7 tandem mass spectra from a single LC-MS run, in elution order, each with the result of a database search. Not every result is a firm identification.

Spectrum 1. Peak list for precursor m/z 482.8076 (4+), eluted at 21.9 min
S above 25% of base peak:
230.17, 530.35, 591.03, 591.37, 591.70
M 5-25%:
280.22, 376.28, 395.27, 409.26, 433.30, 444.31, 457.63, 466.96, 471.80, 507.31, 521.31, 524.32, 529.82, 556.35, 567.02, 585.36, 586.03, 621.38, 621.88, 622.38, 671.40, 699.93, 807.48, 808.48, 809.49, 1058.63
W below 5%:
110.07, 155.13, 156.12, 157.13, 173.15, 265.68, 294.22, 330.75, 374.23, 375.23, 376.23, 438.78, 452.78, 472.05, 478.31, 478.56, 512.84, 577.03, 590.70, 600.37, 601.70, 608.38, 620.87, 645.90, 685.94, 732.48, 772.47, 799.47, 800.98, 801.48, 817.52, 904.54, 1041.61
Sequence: [TMT6plex]-K[TMT6plex]TESHK[TMT6plex]PGK[TMT6plex]
Conf.: confident
Close rivals: none
Mods: a TMT 6/10/11-plex tag on the N-terminus, a TMT 6/10/11-plex tag on K1, a TMT 6/10/11-plex tag on K6 and a TMT 6/10/11-plex tag on K9
Chemical formula: C75[13C]16H154N18[15N]4O22
Calculated mass: 1927.2026 Da
Matched intensity: 32%
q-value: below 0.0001
Residues whose order the peaks leave open: none
Ions assigned: 376.28 y1, 433.30 y2, 530.35 y3, 265.68 y3 2+, 444.31 y4 2+, 512.84 y5 2+, 556.35 y6 2+, 620.87 y7 2+, 671.40 y8 2+, 294.22 b1 2+, 817.52 b3, 409.26 b3 2+, 452.78 b4 2+, 1041.61 b5, 521.31 b5 2+, 699.93 b6 2+, 466.96 b6 3+, 478.31 precursor-H2O 4+, 110.07 imm H, 230.17 cleaved tag, 478.56 precursor-H2O 4+ iso1

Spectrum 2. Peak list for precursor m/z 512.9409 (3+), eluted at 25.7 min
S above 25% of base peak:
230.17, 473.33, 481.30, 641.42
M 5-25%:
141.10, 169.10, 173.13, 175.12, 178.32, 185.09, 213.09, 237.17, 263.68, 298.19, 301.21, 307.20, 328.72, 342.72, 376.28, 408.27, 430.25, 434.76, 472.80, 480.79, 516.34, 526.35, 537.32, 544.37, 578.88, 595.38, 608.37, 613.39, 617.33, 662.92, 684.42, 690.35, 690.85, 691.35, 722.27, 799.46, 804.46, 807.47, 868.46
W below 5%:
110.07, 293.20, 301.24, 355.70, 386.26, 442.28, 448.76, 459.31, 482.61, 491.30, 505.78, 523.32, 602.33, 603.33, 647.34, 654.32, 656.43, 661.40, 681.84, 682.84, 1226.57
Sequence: [TMT6plex]-LK[TMT6plex]DEEC[Carbamidomethyl]ER
Conf.: probable
Close rivals: none
Mods: a TMT 6/10/11-plex tag on the N-terminus, a TMT 6/10/11-plex tag on K2 and carbamidomethylation on C6
Chemical formula: C58[13C]8H111N15[15N]2O22S
Calculated mass: 1535.8019 Da
Matched intensity: 15%
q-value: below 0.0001
Residues whose order the peaks leave open: L1-D3
Ions assigned: 175.12 y1, 722.27 y5, 408.27 b3 2+, 472.80 b4 2+, 537.32 b5 2+, 617.33 b6 2+, 681.84 b7 2+, 230.17 cleaved tag

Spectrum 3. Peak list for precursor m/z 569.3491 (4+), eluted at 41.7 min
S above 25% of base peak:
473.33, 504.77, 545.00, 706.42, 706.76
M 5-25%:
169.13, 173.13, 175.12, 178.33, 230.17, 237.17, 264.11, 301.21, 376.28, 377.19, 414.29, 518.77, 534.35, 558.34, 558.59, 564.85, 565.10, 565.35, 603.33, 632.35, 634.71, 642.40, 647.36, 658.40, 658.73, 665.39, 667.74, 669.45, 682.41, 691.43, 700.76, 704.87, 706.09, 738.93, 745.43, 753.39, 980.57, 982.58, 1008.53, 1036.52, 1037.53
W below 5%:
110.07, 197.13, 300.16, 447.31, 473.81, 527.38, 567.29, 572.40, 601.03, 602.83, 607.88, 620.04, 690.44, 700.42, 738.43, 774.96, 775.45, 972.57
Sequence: [TMT6plex]-ALLDNTK[TMT6plex]DK[TMT6plex]NTVVR
Conf.: confident
Close rivals: none
Mods: a TMT 6/10/11-plex tag on the N-terminus, a TMT 6/10/11-plex tag on K7 and a TMT 6/10/11-plex tag on K9
Chemical formula: C91[13C]12H179N24[15N]3O29
Calculated mass: 2273.3676 Da
Matched intensity: 26%
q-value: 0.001
Residues whose order the peaks leave open: N5-K7, K9-N10
Ions assigned: 175.12 y1, 545.00 y10 3+, 658.73 y13 3+, 301.21 b1, 414.29 b2, 527.38 b3, 642.40 b4, 607.88 b7 2+, 665.39 b8 2+, 601.03 b10 3+, 634.71 b11 3+, 667.74 b12 3+, 700.76 b13 3+, 738.43 b5-H2O, 564.85 precursor-H2O 4+, 565.10 precursor-NH3 4+, 230.17 cleaved tag, 565.35 precursor-NH3 4+ iso1

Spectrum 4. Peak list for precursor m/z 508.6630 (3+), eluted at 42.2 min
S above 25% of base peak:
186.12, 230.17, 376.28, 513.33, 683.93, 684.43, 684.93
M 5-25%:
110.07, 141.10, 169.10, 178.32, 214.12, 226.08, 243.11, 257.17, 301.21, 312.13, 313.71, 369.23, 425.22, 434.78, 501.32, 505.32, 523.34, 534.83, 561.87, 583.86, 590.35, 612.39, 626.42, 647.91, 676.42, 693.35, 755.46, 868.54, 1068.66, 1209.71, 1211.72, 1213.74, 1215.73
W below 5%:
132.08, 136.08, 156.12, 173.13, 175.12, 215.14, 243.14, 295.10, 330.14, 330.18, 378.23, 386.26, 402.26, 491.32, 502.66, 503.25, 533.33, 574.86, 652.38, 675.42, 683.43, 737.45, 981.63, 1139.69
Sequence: [TMT6plex]-ATLK[TMT6plex]EFK[TMT6plex]
Conf.: probable
Close rivals: none
Mods: a TMT 6/10/11-plex tag on the N-terminus, a TMT 6/10/11-plex tag on K4 and a TMT 6/10/11-plex tag on K7
Chemical formula: C63[13C]12H125N12[15N]3O17
Calculated mass: 1522.9691 Da
Matched intensity: 19%
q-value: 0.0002
Residues whose order the peaks leave open: none
Ions assigned: 376.28 y1, 523.34 y2, 652.38 y3, 505.32 y4 2+, 561.87 y5 2+, 612.39 y6 2+, 301.21 b1, 402.26 b2, 501.32 b5 2+, 574.86 b6 2+, 502.66 precursor-H2O 3+, 230.17 cleaved tag

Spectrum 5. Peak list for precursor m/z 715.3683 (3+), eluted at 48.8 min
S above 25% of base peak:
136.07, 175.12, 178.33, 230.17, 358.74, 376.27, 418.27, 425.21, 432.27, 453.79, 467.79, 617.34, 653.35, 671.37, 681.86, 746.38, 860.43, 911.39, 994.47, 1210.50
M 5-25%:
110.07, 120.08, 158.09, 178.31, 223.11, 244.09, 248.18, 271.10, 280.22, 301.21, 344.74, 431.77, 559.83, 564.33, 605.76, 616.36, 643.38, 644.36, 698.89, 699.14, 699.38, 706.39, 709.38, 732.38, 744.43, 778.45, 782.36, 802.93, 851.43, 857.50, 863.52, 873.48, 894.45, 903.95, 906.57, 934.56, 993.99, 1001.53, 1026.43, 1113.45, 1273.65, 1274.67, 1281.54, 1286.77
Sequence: [TMT6plex]-K[TMT6plex]EFAPSDEELDSYR
Conf.: confident
Close rivals: none
Mods: a TMT 6/10/11-plex tag on the N-terminus and a TMT 6/10/11-plex tag on K1
Chemical formula: C89[13C]8H148N20[15N]2O32
Calculated mass: 2143.0839 Da
Matched intensity: 56%
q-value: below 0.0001
Residues whose order the peaks leave open: K1-E2
Ions assigned: 175.12 y1, 425.21 y3, 782.36 y6, 911.39 y7, 1026.43 y8, 1113.45 y9, 1210.50 y10, 605.76 y10 2+, 1281.54 y11, 358.74 b2 2+, 863.52 b3, 432.27 b3 2+, 934.56 b4, 467.79 b4 2+, 559.83 b6 2+, 617.34 b7 2+, 681.86 b8 2+, 746.38 b9 2+, 802.93 b10 2+, 860.43 b11 2+, 903.95 b12 2+, 158.09 y1-NH3, 851.43 b11-H2O 2+, 906.57 a4, 120.08 imm F, 136.07 imm Y, 230.17 cleaved tag

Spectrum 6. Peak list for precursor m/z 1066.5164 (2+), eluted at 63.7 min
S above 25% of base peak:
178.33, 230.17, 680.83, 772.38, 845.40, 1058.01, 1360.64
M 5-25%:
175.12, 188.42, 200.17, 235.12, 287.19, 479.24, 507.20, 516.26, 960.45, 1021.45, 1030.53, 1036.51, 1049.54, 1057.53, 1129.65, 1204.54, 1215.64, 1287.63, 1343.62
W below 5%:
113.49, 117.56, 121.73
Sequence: [TMT6plex]-GPSWDPFRDWYPHSR
Conf.: probable
Close rivals: none
Mods: a TMT 6/10/11-plex tag on the N-terminus
Chemical formula: C97[13C]4H135N26[15N]O25
Calculated mass: 2131.0227 Da
Matched intensity: 64%
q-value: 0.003
Residues whose order the peaks leave open: P2-D5, P6-D9, W10-S14
Ions assigned: 175.12 y1, 845.40 y6, 1360.64 y10, 680.83 y10 2+, 287.19 b1, 772.38 b5, 1287.63 b9, 479.24 y4-NH3, 1343.62 y10-NH3, 1058.01 precursor-NH3 2+, 235.12 internal PH, 516.26 internal DPFR, 230.17 cleaved tag

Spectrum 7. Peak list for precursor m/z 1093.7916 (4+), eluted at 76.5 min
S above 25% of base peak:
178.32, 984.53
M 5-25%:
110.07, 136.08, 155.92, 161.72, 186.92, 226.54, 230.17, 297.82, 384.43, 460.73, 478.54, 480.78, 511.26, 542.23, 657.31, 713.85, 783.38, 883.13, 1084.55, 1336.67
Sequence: [TMT6plex]-DYFGAHTYELLAK[TMT6plex]PGQFIHTNWTGHGGTVSSSSYNA
Conf.: possible
Close rivals: none
Ions assigned: 783.38 b5, 460.73 b6 2+, 511.26 b7 2+, 657.31 b9 2+, 713.85 b10 2+, 984.53 b13 2+, 883.13 b19 3+, 110.07 imm H, 136.08 imm Y, 230.17 cleaved tag

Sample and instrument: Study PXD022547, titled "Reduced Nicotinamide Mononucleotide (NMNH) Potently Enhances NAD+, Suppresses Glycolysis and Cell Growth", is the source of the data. The sample originates from Homo sapiens. Sample details: material: cultured cells. The protease used was trypsin. Instrument: Orbitrap Fusion Lumos; fragmentation: HCD.